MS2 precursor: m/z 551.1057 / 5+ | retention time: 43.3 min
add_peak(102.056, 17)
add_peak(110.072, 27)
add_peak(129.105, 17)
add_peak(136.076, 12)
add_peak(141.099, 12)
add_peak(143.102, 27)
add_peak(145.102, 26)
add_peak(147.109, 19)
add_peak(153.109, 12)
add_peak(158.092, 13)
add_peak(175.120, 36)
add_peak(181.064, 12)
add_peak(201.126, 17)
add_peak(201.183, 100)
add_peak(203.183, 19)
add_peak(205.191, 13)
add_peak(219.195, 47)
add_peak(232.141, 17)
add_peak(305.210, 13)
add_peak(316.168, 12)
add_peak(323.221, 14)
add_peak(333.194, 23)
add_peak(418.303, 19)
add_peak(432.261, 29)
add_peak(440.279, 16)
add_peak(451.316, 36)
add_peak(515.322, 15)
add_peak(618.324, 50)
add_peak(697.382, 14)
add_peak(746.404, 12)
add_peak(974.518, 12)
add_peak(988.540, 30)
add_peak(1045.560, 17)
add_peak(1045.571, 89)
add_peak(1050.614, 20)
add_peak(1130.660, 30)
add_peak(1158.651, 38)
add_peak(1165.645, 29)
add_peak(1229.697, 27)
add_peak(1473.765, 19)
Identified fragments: 175.120 [y1 +R]; 333.194 [y3 +SA]; 432.261 [y4 +V]; 618.324 [y6 +GE]; 1050.614 [y7 +K(itraq8)]; 1165.645 [y8 +D]; 697.382 [y10²⁺ +DI]; 988.540 [b6]; 1045.571 [b7 +G]; 1158.651 [b8 +L]; 1229.697 [b9 +A]; 1473.765 [b11 +ED]; 158.092 [y1-NH3]; 316.168 [y3-NH3]; 515.322 [b2-NH3]; 1130.660 [a8]; 102.056 [imm. E]
Likeliest peptide: (itraq8)-ARPFPDGLAEDIDK(itraq8)GEVSAR
Confidence in the match: secure
Other candidates: none close
PTMs: an iTRAQ 8-plex tag on the N-terminus and an iTRAQ 8-plex tag on K14 | Mass error: +3.9 ppm | Cleavages seen: 12 of 19 | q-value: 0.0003 | Protein match: Elongation factor 2 (EEF2, P13639) | Residues: 606-625 | Taxon: Homo sapiens | Order not shown by the fragments: A1-D6, G15-E16, S18-A19

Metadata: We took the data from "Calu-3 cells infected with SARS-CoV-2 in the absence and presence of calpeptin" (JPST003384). Derived from Homo sapiens. Digestion enzyme: trypsin. Instrument of acquisition: TripleTOF 5600.